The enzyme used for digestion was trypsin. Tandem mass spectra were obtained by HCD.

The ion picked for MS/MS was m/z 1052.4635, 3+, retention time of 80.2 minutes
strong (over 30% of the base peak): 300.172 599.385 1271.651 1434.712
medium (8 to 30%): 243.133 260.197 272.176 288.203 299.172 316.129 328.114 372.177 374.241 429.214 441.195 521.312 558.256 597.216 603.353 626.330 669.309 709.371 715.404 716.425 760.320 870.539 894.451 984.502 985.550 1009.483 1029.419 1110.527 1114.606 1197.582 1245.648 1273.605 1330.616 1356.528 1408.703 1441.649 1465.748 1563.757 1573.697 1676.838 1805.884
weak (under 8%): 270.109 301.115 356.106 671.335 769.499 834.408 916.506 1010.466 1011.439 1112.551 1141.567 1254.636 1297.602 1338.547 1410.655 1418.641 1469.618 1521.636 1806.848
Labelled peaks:
* 260.197 = y_2
* 374.241 = y_3
* 521.312 = y_4
* 709.371 = y_6
* 894.451 = y_8
* 1009.483 = y_9
* 1110.527 = y_10
* 1273.605 = y_11
* 1330.616 = y_12
* 1573.697 = y_14
* 1521.636 = y_27++
* 300.172 = b_2
* 429.214 = b_3
* 558.256 = b_4
* 760.320 = b_6
* 1029.419 = b_9
* 1356.528 = b_12
* 1469.618 = b_13
* 1441.649 = y_13-NH3
* 272.176 = a_2
* 270.109 = GPD internal
* 301.115 = DQG internal
* 328.114 = DPD internal
* 669.309 = PDDLLD internal
Putative peptide: LWEEDSGPDPDDLLDQGYTDGQGMFNLK (near certain, 99%)
Molecular formula: C137H199N33O51S; Error: -0.8 ppm; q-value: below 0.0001; Precursor neutral mass: 3154.369 Da; Order not fixed by the main ion series: D5-S6, G7-D9, P10-D12, D15-Q16, G21-Q22, G23-M24, L27-K28
Probably co-isolated: IWELEYPEEAEISLDRL (2+, m/z 1053.03): y_2 288.203, b_6 834.408, y_11 1271.651, y_12 1434.712, y_13 1563.757, y_14 1676.838, y_15 1805.884